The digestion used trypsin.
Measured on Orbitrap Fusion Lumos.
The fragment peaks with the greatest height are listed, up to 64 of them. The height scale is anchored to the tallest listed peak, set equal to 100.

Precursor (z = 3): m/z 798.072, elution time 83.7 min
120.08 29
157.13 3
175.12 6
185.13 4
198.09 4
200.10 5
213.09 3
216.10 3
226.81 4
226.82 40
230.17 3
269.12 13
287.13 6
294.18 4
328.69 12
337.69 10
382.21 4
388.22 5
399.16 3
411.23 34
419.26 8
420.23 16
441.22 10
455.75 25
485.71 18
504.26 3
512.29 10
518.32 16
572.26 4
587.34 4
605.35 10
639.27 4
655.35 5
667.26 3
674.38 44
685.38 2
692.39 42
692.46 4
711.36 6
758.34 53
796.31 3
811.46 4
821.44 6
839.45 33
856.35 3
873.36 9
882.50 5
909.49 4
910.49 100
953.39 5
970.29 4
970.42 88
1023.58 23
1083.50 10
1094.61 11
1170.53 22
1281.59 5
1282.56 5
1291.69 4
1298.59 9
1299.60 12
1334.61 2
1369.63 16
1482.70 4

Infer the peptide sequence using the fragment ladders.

The 3+ precursor at m/z 798.072 corresponds to a neutral mass of 2391.194 Da.

Beginning at water plus a proton (19.018), read the y ions from the C-terminus:
y1 175.12: +156.10 = R
y3 441.22: +266.10 = perhaps E + H (order unknown)
y4 572.26: +131.04 = M
y5 758.34: +186.08 = W
y6 873.36: +115.02 = D
y7 970.42: +97.06 = P
y8 1083.50: +113.08 = L/I
y9 1170.53: +87.03 = S
y10 1298.59: +128.06 = Q
y11 1369.63: +71.04 = A
y12 1482.70: +113.07 = L/I
How far from the last y ion to MH+? 909.50 = an unread stretch

b ladder (N-terminus first), start = proton (1.007):
b1 419.26: +418.25 = N with the terminal +304.21
b2 518.32: +99.06 = V
b3 605.35: +87.03 = S
b4 692.39: +87.04 = S
b5 839.45: +147.06 = F
b6 910.49: +71.04 = A
b7 1023.58: +113.09 = L/I
b8 1094.61: +71.03 = A

What the steps support is (tmtpro)-NVSSFALAQSLPDWM{266.10}R; they leave the rest open. Read L as L or I.

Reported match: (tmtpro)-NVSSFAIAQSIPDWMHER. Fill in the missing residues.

The gap of 266.10 is HE, calculated 266.102.
Whole peptide: calculated 2391.197 Da, measured 2391.194.

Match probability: 0.99
Peak assignments: 910.49 [b6+] | 970.42 [y7+] | 758.34 [y5+] | 674.38 [b4-H2O+] | 692.39 [b4+] | 839.45 [b5+] | 120.08 [imm(F)] | 1023.58 [b7+] | 1170.53 [y9+] | 485.71 [y7++] | 518.32 [b2+] | 1369.63 [y11+] | 1299.60 [y10+ isotope] | 1094.61 [b8+] | 605.35 [b3+] | 441.22 [y3+] | 1083.50 [y8+] | 1298.59 [y10+] | 873.36 [y6+] | 419.26 [b1+] | 287.13 [y2-NH3+] | 175.12 [y1+] | 821.44 [b5-H2O+] | 200.10 [int(AQ)] | 953.39 [y7-NH3+] | 882.50 [a6+] | 811.46 [a5+] | 1291.69 [b10-H2O+] | 198.09 [int(QS-H2O)] | 1482.70 [y12+] | 572.26 [y4+] | 185.13 [int(AI)] | 587.34 [b3-H2O+] | 796.31 [int(PDWMHE)] | 213.09 [int(PD)] | 157.13 [int(AI-CO)] | 399.16 [int(PDW)] | 667.26 [int(PDWMH)] | 216.10 [int(QS)] | 856.35 [y6-NH3+]